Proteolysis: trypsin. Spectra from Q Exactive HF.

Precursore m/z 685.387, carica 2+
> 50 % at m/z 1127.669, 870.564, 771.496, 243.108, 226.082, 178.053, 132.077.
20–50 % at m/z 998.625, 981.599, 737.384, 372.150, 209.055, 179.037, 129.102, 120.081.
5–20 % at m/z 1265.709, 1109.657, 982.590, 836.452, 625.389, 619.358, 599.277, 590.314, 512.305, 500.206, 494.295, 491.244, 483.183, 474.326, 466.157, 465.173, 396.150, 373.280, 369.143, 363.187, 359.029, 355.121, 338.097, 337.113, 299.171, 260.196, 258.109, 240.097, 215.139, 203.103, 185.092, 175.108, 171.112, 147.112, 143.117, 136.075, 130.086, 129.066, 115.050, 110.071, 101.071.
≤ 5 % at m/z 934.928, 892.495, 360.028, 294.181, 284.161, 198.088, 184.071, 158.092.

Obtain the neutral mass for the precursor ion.
With 1.00728 as the proton mass, (m/z − 1.00728) × 2 = 1368.759 Da.

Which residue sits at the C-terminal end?
K (lysine).

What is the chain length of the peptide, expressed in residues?
It contains 12 residues.

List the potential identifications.
NQEQVSPLTLLK (0.99)

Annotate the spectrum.
101.071 imm(Q), 129.102 y1-H2O, 130.086 y1-NH3, 147.112 y1, 185.092 int(SP), 215.139 int(LT), 226.082 b2-NH3, 240.097 int(QE-H2O), 243.108 b2, 258.109 int(QE), 260.196 y2, 284.161 int(VSP), 355.121 b3-NH3, 372.150 b3, 373.280 y3, 474.326 y4, 483.183 b4-NH3, 500.206 b4, 599.277 b5, 619.358 y11-H2O++, 771.496 y7, 870.564 y8, 981.599 y9-NH3, 998.625 y9, 1109.657 y10-H2O, 1127.669 y10

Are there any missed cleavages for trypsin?
Zero.

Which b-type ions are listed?
b2, b3, b4 and b5.